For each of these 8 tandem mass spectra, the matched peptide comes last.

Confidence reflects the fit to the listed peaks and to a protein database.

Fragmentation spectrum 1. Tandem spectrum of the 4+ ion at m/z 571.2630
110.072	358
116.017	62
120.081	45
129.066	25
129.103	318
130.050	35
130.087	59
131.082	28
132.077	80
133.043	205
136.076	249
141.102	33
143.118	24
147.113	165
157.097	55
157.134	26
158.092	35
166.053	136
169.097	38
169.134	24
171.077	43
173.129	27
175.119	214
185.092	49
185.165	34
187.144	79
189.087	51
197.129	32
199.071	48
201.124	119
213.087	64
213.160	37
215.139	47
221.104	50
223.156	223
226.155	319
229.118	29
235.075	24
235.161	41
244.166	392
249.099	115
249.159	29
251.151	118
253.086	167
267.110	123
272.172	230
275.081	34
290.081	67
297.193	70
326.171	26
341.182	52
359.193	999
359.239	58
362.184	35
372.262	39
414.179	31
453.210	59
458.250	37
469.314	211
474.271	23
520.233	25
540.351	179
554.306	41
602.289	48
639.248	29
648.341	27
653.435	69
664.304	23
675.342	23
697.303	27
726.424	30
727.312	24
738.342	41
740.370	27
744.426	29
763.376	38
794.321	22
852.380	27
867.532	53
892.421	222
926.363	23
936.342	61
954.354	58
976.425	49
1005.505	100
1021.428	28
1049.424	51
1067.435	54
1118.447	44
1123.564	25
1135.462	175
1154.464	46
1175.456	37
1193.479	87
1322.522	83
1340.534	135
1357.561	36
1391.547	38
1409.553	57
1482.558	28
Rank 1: EHFNEHC(+57.02)LSGEC(+57.02)ELAPKPK (99%)
Mods: carbamidomethylation on C7 and carbamidomethylation on C12 | Calculated monoisotopic mass: 2281.0256 Da
What each peak is: 110.07 = imm. H, 120.08 = imm. F, 129.10 = y1-H2O, 130.09 = y1-NH3, 133.04 = imm. C(cam), 147.11 = y1, 226.16 = y2-H2O, 235.16 = y4^2, 244.17 = y2, 249.10 = b2-H2O, 267.11 = b2, 297.19 = APK internal, 372.26 = y3, 414.18 = b3, 469.31 = y4, 540.35 = y5, 639.25 = b5-H2O, 653.44 = y6, 794.32 = b6, 926.36 = a7, 936.34 = b7-H2O, 954.35 = b7, 1049.42 = b8-H2O, 1067.44 = b8, 1154.46 = b9, 1193.48 = b10-H2O, 1322.52 = b11-H2O, 1340.53 = b11, 1482.56 = b12-H2O

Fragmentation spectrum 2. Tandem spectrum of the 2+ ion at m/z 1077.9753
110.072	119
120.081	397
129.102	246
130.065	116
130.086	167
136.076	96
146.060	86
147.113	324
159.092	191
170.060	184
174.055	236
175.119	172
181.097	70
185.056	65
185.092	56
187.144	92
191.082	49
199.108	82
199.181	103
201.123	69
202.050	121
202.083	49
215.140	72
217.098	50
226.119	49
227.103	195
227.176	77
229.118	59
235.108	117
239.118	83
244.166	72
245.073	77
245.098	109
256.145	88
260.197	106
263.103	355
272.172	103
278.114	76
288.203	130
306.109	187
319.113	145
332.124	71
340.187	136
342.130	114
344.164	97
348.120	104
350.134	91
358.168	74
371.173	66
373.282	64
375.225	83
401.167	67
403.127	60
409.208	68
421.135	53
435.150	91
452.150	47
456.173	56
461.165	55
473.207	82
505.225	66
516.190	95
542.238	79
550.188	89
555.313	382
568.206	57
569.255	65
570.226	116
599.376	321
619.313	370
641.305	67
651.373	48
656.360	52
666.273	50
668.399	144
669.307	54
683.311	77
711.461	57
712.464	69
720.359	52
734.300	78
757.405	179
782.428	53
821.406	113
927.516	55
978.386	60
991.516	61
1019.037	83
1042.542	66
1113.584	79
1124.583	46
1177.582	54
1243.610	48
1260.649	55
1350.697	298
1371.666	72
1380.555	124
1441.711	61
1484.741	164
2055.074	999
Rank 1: WPSTDDEFADAVTTPM(+15.99)VEK (90%)
Mods: oxidation on M16 | Calculated monoisotopic mass: 2153.9463 Da
What each peak is: 120.08 = imm. F, 129.10 = y1-H2O, 130.09 = y1-NH3, 147.11 = y1, 159.09 = imm. W, 256.15 = a2, 371.17 = b3, 375.23 = y3, 555.31 = y5-CH4SO, 619.31 = y5, 656.36 = y6-CH4SO, 720.36 = y6, 821.41 = y7, 927.52 = y9-CH4SO, 978.39 = b8, 991.52 = y9, 1042.54 = y10-CH4SO, 1113.58 = y11-CH4SO, 1177.58 = y11, 1260.65 = y12-CH4SO

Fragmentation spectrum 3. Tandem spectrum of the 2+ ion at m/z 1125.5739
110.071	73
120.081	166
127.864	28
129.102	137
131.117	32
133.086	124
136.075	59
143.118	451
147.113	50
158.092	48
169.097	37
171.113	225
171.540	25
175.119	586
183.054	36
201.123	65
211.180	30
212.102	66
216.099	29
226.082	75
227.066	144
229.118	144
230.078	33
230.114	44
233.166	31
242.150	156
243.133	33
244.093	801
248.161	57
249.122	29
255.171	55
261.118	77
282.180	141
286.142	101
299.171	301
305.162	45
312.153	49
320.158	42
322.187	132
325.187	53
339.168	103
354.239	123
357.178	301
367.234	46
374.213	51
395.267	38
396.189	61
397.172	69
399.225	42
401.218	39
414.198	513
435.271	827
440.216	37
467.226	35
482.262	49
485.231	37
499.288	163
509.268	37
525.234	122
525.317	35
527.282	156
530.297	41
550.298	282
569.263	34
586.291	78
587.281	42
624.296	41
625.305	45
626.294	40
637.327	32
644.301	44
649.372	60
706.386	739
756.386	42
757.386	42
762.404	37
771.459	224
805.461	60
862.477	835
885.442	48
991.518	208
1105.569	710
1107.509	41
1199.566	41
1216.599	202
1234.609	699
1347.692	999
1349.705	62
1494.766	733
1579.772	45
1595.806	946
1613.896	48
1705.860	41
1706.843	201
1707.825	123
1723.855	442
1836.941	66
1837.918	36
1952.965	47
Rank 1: GIQDLQTFLENEGVGVDLFR (99%)
Mods: none | Calculated monoisotopic mass: 2249.1328 Da
What each peak is: 120.08 = imm. F, 143.12 = a2, 158.09 = y1-NH3, 171.11 = b2, 175.12 = y1, 201.12 = DL-CO internal, 212.10 = QT-H2O internal, 216.10 = QD-CO internal, 229.12 = DL internal, 230.11 = QT internal, 242.15 = IQ internal, 243.13 = LE internal, 244.09 = QD internal, 249.12 = TF internal, 286.14 = EGV internal, 299.17 = b3, 305.16 = y2-NH3, 322.19 = y2, 357.18 = IQD internal, 396.19 = b4-H2O, 397.17 = b4-NH3, 414.20 = b4, 435.27 = y3, 499.29 = a5, 509.27 = b5-H2O, 527.28 = b5, 550.30 = y4, 637.33 = b6-H2O, 649.37 = y5, 706.39 = y6, 756.39 = b7, 805.46 = y7, 862.48 = y8, 885.44 = b8-H2O, 991.52 = y9, 1105.57 = y10, 1216.60 = y11-H2O, 1234.61 = y11, 1347.69 = y12, 1494.77 = y13, 1595.81 = y14, 1705.86 = y15-H2O, 1706.84 = y15-NH3, 1723.86 = y15, 1836.94 = y16

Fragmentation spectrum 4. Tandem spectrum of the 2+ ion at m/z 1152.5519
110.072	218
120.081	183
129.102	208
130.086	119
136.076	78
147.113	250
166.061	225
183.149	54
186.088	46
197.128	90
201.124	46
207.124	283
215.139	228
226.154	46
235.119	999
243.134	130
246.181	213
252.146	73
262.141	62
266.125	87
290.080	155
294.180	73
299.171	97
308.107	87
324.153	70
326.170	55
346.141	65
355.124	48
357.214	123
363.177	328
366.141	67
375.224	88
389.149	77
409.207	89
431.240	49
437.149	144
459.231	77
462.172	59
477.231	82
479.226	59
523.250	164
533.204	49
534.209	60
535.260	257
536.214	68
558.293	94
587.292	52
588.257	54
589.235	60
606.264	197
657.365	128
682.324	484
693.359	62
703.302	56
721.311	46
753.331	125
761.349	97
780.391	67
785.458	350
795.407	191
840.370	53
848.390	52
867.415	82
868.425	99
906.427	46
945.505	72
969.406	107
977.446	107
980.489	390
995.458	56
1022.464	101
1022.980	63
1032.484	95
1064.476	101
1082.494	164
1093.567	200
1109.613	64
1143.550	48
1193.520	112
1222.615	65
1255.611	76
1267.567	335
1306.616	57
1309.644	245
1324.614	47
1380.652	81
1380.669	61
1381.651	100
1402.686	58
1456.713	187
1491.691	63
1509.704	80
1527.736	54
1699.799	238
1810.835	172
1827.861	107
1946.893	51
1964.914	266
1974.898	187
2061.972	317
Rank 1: EIPHQNEFSELGQIFC(+57.02)EVK (99%)
Mods: carbamidomethylation on C16 | Calculated monoisotopic mass: 2303.0892 Da
What each peak is: 110.07 = imm. H, 120.08 = imm. F, 129.10 = y1-H2O, 130.09 = y1-NH3, 147.11 = y1, 186.09 = GQ internal, 207.12 = PH-CO internal, 215.14 = a2, 235.12 = PH internal, 243.13 = b2, 246.18 = y2, 266.13 = HQ internal, 290.08 = C(+57.02)E internal, 299.17 = LGQ internal, 308.11 = FC(+57.02) internal, 357.21 = y3-H2O, 363.18 = PHQ internal, 375.22 = y3, 389.15 = C(+57.02)EV internal, 437.15 = FC(+57.02)E internal, 459.23 = b4-H2O, 477.23 = FSEL internal, 535.26 = y4, 536.21 = FC(+57.02)EV internal, 587.29 = b5-H2O, 606.26 = b10^2, 682.32 = y5, 753.33 = PHQNEF internal, 795.41 = y6, 848.39 = b7, 977.45 = b8-H2O, 980.49 = y8, 995.46 = b8, 1022.98 = y17-NH3^2, 1064.48 = b9-H2O, 1082.49 = b9, 1093.57 = y9, 1143.55 = prec-H2O^2, 1193.52 = b10-H2O, 1222.62 = y10, 1306.62 = b11-H2O, 1309.64 = y11, 1324.61 = b11, 1456.71 = y12, 1491.69 = b13-H2O, 1509.70 = b13, 1699.80 = y14, 1810.84 = y15-NH3, 1827.86 = y15, 1946.89 = y16-H2O, 1964.91 = y16, 2061.97 = y17

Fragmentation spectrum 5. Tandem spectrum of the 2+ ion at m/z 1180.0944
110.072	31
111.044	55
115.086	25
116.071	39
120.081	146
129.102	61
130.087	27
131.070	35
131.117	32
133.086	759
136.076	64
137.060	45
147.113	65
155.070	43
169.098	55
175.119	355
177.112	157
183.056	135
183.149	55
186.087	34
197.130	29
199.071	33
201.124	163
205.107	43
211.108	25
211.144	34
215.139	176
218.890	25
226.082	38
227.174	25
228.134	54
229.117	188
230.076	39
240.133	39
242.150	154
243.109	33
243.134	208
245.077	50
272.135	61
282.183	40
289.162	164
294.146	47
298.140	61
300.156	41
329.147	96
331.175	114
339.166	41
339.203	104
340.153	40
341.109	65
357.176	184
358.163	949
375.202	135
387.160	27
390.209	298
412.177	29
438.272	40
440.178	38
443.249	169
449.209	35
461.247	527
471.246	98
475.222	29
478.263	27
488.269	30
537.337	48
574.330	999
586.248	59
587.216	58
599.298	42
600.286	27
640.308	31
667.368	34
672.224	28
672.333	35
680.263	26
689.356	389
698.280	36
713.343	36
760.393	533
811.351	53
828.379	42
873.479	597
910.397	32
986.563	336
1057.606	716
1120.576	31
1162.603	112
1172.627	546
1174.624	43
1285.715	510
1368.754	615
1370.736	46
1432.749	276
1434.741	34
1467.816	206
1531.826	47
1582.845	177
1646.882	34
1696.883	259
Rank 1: LEDLQNDVM(+15.99)LDALLADIATNR (99%)
Mods: oxidation on M9 | Calculated monoisotopic mass: 2358.1737 Da
What each peak is: 175.12 = y1, 201.12 = DL-CO internal, 215.14 = a2, 227.17 = LL internal, 229.12 = DL internal, 230.08 = ND internal, 242.15 = LQ internal, 243.11 = QN internal, 243.13 = b2, 245.08 = ED internal, 272.14 = y2-NH3, 289.16 = y2, 300.16 = LDA internal, 329.15 = NDV internal, 340.15 = b3-H2O, 357.18 = DLQ internal, 358.16 = b3, 390.21 = y3, 443.25 = a4, 461.25 = y4, 471.25 = b4, 475.22 = DVM(+15.99)L internal, 574.33 = y5, 599.30 = b5, 672.33 = y6-NH3, 689.36 = y6, 713.34 = b6, 760.39 = y7, 811.35 = b7-NH3, 828.38 = b7, 873.48 = y8, 986.56 = y9, 1057.61 = y10, 1172.63 = y11, 1285.72 = y12, 1368.75 = y13-CH4SO, 1432.75 = y13, 1467.82 = y14-CH4SO, 1531.83 = y14, 1582.85 = y15-CH4SO, 1696.88 = y16-CH4SO

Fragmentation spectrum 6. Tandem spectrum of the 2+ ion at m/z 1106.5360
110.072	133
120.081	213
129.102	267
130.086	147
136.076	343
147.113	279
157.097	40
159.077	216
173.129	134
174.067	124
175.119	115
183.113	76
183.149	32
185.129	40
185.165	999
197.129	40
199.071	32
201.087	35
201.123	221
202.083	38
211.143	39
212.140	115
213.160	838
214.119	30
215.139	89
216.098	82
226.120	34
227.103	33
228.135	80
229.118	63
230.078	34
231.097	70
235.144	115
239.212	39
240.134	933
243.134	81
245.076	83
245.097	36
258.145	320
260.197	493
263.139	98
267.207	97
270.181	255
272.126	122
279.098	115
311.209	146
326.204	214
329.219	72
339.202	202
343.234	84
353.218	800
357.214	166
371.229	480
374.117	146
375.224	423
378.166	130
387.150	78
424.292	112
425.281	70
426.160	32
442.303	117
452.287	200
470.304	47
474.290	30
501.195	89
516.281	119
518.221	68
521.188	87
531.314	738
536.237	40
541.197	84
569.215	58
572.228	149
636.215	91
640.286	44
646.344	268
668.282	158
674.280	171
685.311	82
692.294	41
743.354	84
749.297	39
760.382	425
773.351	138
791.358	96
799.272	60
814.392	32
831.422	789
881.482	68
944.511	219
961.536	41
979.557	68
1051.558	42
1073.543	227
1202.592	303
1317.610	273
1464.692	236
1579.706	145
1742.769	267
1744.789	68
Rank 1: LVGTVYDFDEEIANDGVDLK (99%)
Mods: none | Calculated monoisotopic mass: 2211.0583 Da
What each peak is: 120.08 = imm. F, 129.10 = y1-H2O, 130.09 = y1-NH3, 136.08 = imm. Y, 147.11 = y1, 157.10 = VG internal, 159.08 = GT internal, 173.13 = TV-CO internal, 183.11 = TV-H2O internal, 185.13 = IA internal, 185.17 = a2, 201.12 = TV internal, 202.08 = ND-CO internal, 213.16 = b2, 215.14 = EI-CO internal, 229.12 = DL internal, 230.08 = ND internal, 235.14 = VY-CO internal, 240.13 = VGT-H2O internal, 243.13 = EI internal, 245.08 = DE internal, 258.15 = VGT internal, 260.20 = y2, 263.14 = VY internal, 270.18 = b3, 272.13 = DGV internal, 279.10 = YD internal, 343.23 = a4, 353.22 = b4-H2O, 357.21 = y3-H2O, 371.23 = b4, 374.12 = DEE internal, 375.22 = y3, 378.17 = VYD internal, 387.15 = DGVD internal, 452.29 = b5-H2O, 474.29 = y4, 521.19 = FDEE internal, 531.31 = y5, 541.20 = YDFD internal, 646.34 = y6, 743.35 = y7-NH3, 760.38 = y7, 814.39 = y8-NH3, 831.42 = y8, 944.51 = y9, 1073.54 = y10, 1202.59 = y11, 1317.61 = y12, 1464.69 = y13, 1579.71 = y14, 1742.77 = y15

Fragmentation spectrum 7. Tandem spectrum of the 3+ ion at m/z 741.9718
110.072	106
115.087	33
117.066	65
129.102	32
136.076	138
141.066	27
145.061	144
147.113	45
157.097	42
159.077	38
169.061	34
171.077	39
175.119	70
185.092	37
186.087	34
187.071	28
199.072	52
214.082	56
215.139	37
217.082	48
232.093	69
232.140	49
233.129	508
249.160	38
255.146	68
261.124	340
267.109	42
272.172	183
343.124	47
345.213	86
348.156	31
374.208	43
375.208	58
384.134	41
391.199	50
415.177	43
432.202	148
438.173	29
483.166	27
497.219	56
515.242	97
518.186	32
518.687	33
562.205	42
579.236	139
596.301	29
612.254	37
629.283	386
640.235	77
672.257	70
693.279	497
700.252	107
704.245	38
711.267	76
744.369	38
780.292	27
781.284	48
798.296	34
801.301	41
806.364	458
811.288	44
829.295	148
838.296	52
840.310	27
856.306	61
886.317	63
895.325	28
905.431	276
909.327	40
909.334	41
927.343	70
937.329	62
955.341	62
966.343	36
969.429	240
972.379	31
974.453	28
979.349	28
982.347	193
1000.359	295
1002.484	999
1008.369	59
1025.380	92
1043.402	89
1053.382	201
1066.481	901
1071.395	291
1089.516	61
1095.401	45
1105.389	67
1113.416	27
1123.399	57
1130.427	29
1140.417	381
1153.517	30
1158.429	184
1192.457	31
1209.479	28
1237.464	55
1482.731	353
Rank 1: SGSESDHEGNASPYLNM(+15.99)C(+57.02)PR (99%)
Mods: oxidation on M17 and carbamidomethylation on C18 | Calculated monoisotopic mass: 2222.8957 Da
What each peak is: 110.07 = imm. H, 117.07 = a2, 136.08 = imm. Y, 141.07 = AS-H2O internal, 145.06 = b2, 157.10 = SP-CO internal, 159.08 = AS internal, 169.06 = EG-H2O internal, 175.12 = y1, 185.09 = SP internal, 186.09 = NA internal, 187.07 = EG internal, 199.07 = SE-H2O internal, 214.08 = b3-H2O, 217.08 = SE internal, 232.09 = b3, 233.13 = PY-CO internal, 255.15 = y2-NH3, 261.12 = PY internal, 267.11 = HE internal, 272.17 = y2, 343.12 = b4-H2O, 348.16 = SPY internal, 374.21 = PYL internal, 391.20 = YLN internal, 415.18 = y3-NH3, 432.20 = y3, 438.17 = HEGN internal, 515.24 = y4-CH4SO, 562.21 = y4-NH3, 579.24 = y4, 629.28 = y5-CH4SO, 672.26 = a7, 693.28 = y5, 700.25 = b7, 801.30 = a8, 806.36 = y6, 811.29 = b8-H2O, 829.30 = b8, 886.32 = b9, 905.43 = y7-CH4SO, 969.43 = y7, 982.35 = b10-H2O, 1000.36 = b10, 1002.48 = y8-CH4SO, 1043.40 = a11, 1053.38 = b11-H2O, 1066.48 = y8, 1071.40 = b11, 1089.52 = y9-CH4SO, 1130.43 = a12, 1140.42 = b12-H2O, 1153.52 = y9, 1158.43 = b12, 1237.46 = b13-H2O

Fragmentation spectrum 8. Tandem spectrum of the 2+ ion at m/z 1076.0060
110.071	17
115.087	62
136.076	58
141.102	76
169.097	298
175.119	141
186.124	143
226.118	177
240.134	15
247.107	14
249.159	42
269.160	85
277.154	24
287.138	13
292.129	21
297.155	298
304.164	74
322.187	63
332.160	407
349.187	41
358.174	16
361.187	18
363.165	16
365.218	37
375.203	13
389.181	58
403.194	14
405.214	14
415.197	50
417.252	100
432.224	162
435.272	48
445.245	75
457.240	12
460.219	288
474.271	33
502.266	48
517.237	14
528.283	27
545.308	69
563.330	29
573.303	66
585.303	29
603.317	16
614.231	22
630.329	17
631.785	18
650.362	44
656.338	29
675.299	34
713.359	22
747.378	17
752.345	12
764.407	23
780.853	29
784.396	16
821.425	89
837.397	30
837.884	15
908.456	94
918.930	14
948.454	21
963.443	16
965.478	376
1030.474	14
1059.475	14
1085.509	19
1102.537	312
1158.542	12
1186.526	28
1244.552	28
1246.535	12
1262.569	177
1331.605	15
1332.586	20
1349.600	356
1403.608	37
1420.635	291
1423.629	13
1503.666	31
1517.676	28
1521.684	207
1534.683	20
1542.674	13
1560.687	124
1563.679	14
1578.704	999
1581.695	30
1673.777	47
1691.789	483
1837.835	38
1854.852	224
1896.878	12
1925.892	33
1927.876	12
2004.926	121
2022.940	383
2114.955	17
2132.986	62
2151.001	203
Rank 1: GAPAYIGTASC(+57.02)HGSGNSQLFR (99%)
Mods: carbamidomethylation on C11 | Calculated monoisotopic mass: 2149.9963 Da
What each peak is: 110.07 = imm. H, 136.08 = imm. Y, 141.10 = AP-CO internal, 169.10 = AP internal, 175.12 = y1, 226.12 = b3, 240.13 = APA internal, 249.16 = YI-CO internal, 269.16 = a4, 277.15 = YI internal, 297.16 = b4, 322.19 = y2, 332.16 = PAY internal, 403.19 = APAY internal, 405.21 = AYIG internal, 432.22 = a5, 435.27 = y3, 445.25 = PAYI internal, 460.22 = b5, 502.27 = PAYIG internal, 545.31 = a6, 563.33 = y4, 573.30 = b6, 603.32 = PAYIGT internal, 630.33 = b7, 631.79 = y11^2, 650.36 = y5, 675.30 = y12^2, 713.36 = b8-H2O, 747.38 = y6-NH3, 752.35 = y14-H2O^2, 764.41 = y6, 780.85 = y15-H2O^2, 784.40 = b9-H2O, 821.43 = y7, 837.40 = y16-H2O^2, 837.88 = y16-NH3^2, 908.46 = y8, 918.93 = y17-H2O^2, 948.45 = y9-NH3, 963.44 = y18^2, 965.48 = y9, 1085.51 = y10-NH3, 1102.54 = y10, 1158.54 = a12, 1186.53 = b12, 1244.55 = y11-H2O, 1262.57 = y11, 1349.60 = y12, 1403.61 = y13-NH3, 1420.64 = y13, 1503.67 = y14-H2O, 1521.68 = y14, 1560.69 = y15-H2O, 1578.70 = y15, 1673.78 = y16-H2O, 1691.79 = y16, 1837.84 = y17-NH3, 1854.85 = y17, 1925.89 = y18, 2004.93 = y19-H2O, 2022.94 = y19, 2151.00 = prec

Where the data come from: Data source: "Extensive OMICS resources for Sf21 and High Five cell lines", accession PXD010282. Species listed for the study: Spodoptera frugiperda and Trichoplusia ni. The protease used was trypsin. Note that fragments of known charge are reported as if singly charged.